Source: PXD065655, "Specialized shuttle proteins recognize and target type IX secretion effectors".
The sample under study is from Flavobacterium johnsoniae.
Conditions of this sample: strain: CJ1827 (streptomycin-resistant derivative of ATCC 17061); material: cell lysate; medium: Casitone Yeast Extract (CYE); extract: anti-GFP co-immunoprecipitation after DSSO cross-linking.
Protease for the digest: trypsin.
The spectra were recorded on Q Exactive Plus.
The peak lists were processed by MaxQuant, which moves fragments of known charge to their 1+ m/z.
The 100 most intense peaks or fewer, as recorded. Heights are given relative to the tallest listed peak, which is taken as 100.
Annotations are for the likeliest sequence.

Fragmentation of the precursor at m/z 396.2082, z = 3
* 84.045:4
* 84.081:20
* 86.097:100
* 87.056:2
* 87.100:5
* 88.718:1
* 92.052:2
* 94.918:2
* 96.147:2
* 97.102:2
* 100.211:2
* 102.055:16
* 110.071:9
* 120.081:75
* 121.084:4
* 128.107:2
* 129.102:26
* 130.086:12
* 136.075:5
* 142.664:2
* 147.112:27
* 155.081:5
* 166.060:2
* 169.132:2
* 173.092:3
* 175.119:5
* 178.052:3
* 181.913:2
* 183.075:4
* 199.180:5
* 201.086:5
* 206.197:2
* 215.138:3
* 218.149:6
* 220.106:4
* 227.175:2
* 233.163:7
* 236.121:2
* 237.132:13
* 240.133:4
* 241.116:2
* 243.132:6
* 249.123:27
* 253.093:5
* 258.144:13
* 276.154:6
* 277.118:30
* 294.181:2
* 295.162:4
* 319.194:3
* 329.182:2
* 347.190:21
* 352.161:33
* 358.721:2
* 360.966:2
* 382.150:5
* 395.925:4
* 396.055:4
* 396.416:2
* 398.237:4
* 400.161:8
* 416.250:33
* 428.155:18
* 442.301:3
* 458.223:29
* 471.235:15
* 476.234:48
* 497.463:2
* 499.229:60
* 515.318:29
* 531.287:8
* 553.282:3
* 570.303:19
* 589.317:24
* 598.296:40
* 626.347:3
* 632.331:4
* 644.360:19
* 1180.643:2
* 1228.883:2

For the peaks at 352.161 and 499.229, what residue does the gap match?
Peak-to-peak difference 147.068; matches phenylalanine (F), residue mass 147.068.

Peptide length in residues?
It has 10 residues.

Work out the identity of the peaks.
147.112 is y1+ +K, 276.154 is y2+ +E, 347.190 is y3+ +A, 476.234 is y4+ +E, 589.317 is y5+ +I, 295.162 is y5++, 237.132 is b2+ +VH, 352.161 is b3+ +D, 499.229 is b4+ +F, 598.296 is b5+ +V, 129.102 is y1-H2O+, 130.086 is y1-NH3+, 258.144 is y2-H2O+, 329.182 is y3-H2O+, 458.223 is y4-H2O+, 471.235 is a4+, 570.303 is a5+, 173.092 is internal EA-CO, 183.075 is internal EA-H2O, 201.086 is internal EA, 215.138 is internal IE-CO, 243.132 is internal IE, 253.093 is internal HD, 400.161 is internal HDF, 84.045 is immonium E-H2O, 84.081 is immonium K-NH3, 86.097 is immonium L/I, 102.055 is immonium E, 110.071 is immonium H, 120.081 is immonium F, 87.100 is immonium L/I M+1, 121.084 is immonium F M+1

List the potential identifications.
VHDFVIEAEK
How sure: 99%
Other contenders: none found

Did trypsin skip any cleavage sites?
No missed sites.

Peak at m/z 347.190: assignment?
m/z 347.190 is labelled y3+, which refers to the last 3 residues (AEK), charge 1+.